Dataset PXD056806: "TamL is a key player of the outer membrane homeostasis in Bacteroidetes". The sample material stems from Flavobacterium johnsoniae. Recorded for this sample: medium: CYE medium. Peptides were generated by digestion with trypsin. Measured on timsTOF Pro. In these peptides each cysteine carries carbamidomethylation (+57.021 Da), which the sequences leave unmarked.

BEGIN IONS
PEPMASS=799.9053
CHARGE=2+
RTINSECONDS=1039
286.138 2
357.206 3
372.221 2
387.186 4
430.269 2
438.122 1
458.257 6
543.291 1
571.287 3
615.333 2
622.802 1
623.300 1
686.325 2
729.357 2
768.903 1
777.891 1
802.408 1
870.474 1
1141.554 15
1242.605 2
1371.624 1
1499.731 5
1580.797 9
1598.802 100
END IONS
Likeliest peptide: VKETPSLDDAGNQPK 99%
Calculated monoisotopic mass: 1597.7948 Da | Matched intensity: 84% | Backbone bonds with an ion: 7 of 14 | Precursor neutral mass: 1597.796 Da | Residues the ladder does not order: P5-D8, D9-A10, G11-N12, Q13-K15
Interpreted peaks:
y3 +QPK: 372.221
y5 +GN: 543.291
y7 +DA: 729.357
y11: 1141.554
y11++: 571.287
y12 +T: 1242.605
y13 +E: 1371.624
y13++: 686.325
y14 +K: 1499.731
b4: 458.257
b8: 870.474
a4: 430.269
precursor: 1598.802